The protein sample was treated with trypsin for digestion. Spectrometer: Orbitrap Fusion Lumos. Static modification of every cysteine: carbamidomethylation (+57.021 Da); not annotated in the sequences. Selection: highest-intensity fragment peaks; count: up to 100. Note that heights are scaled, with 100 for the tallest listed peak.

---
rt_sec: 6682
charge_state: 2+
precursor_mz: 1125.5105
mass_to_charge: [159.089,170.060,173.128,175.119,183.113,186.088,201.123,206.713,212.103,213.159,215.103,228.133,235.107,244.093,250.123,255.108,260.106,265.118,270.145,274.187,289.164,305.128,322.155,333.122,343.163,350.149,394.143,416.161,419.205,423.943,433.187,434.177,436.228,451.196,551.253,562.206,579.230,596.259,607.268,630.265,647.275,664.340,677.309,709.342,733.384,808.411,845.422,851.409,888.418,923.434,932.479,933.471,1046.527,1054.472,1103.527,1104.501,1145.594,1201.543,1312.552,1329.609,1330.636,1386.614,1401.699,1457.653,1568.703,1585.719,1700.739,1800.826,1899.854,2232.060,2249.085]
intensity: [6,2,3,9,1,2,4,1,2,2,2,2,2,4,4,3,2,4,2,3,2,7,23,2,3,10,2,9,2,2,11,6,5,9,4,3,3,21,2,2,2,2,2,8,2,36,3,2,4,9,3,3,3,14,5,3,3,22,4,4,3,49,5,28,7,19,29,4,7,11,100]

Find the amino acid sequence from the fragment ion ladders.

Precursor record: m/z 1125.5105 | charge 2+ | neutral mass 2249.006 Da.

The y-ion series, read from the C-terminus, with a start of 19.018 (water plus a proton):
y1 175.119: +156.101 = R
y2 289.164: +114.045 = N
y3 436.228: +147.064 = F
y4 596.259: +160.031 = C(+57.02)
y5 709.342: +113.083 = L/I
y6 808.411: +99.069 = V
y7 923.434: +115.023 = D
y8 1054.472: +131.038 = M
y9 1201.543: +147.071 = F
y10 1329.609: +128.066 = Q
y11 1386.614: +57.005 = G
y12 1457.653: +71.039 = A
y13 1585.719: +128.066 = Q
y14 1700.739: +115.020 = D
Gap from the last y ion to MH+: 549.27 = a stretch that the mass alone does not identify

b series | from N-terminus | start H+ (1.007):
b2 350.149: +349.142 = maybe W + Y; order not shown
b3 451.196: +101.047 = T

Given the precursor mass, the b ion at 451.196 and the y ion at 1700.739 break bonds that are 99.09 apart: V

The steps fix [gap 349.142]TVDQAGQFMDVLCFNR, where a mass stands for residues that they leave open. I and L are not distinguished.

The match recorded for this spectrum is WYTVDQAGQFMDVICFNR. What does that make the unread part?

- WY: calculated 349.143, observed 349.142
Its calculated mass is 2249.003 Da, and the precursor gives 2249.006.

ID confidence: confident, 99%
Explained peaks:
mz,ion
175.119,y1
289.164,y2
436.228,y3
596.259,y4
709.342,y5
808.411,y6
923.434,y7
1054.472,y8
1201.543,y9
1329.609,y10
1386.614,y11
1457.653,y12
1585.719,y13
1700.739,y14
350.149,b2
451.196,b3
419.205,y3-NH3
579.230,y4-NH3
1568.703,y13-NH3
433.187,b3-H2O
647.275,b5-H2O
159.089,a1
322.155,a2
173.128,int(TV-CO)
183.113,int(TV-H2O)
186.088,int(GQ)
201.123,int(TV)
213.159,int(VI)
215.103,int(VD)
244.093,int(DQ)
265.118,int(YT)
394.143,int(FMD)